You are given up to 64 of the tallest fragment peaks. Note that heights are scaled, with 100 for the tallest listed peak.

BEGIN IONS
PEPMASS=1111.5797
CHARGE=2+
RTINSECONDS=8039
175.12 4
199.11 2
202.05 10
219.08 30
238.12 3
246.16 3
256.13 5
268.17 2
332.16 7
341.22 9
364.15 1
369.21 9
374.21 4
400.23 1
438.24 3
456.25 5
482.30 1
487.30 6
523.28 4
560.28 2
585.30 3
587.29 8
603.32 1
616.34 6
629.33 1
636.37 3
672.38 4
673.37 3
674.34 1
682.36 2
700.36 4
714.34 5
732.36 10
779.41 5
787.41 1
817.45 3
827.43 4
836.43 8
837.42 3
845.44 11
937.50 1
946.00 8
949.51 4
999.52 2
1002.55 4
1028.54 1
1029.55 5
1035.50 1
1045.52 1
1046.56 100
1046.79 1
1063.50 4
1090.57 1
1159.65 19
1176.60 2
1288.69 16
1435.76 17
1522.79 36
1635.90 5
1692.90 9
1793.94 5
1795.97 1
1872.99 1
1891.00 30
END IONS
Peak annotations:
1046.56	y9
1522.79	y13
219.08	b2
1891.00	y17
1159.65	y10
1435.76	y12
1288.69	y11
1692.90	y15
369.21	int IPTG
587.29	b6
946.00	y17^2+
836.43	y7
332.16	b3
616.34	y5
487.30	y4
256.13	int PTG
1793.94	y16
779.41	y6
456.25	int PTGLS
1029.55	y9-17
1063.50	b10
700.36	b7
523.28	b6-64
374.21	y3
1002.55	y18^2+
175.12	y1
672.38	a7
949.51	y8
636.37	b7-64
246.16	y2
238.12	int PTG-18
682.36	b7-18
199.11	int PT
268.17	b3-64
1176.60	b11
999.52	b10-64
1872.99	y17-18
364.15	int SFE
1028.54	y9-18
787.41	b8
603.32	int PTGLSF
Rank 1: AM[Oxidation]IPTGLSFEIPLGYEIQAR
How sure: 0.99
Modifications: oxidation on M2; Precursor error: -0.2 ppm; Bonds covered: 18 of 19; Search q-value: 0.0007; Protein match: Deoxyuridine 5'-triphosphate nucleotidohydrolase (dut, P61906); Protein's organism: Bdellovibrio bacteriovorus; Observed mass: 2221.145 Da; Order taken from the database: A1-M2

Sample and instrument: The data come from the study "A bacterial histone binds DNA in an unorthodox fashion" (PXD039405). The sample: organism: Bdellovibrio bacteriovorus; material: cells; extract: whole cell extract; method: Q Exactive, HCD, 120 min gradient. Protease for the digest: trypsin. Peptides were fragmented with HCD.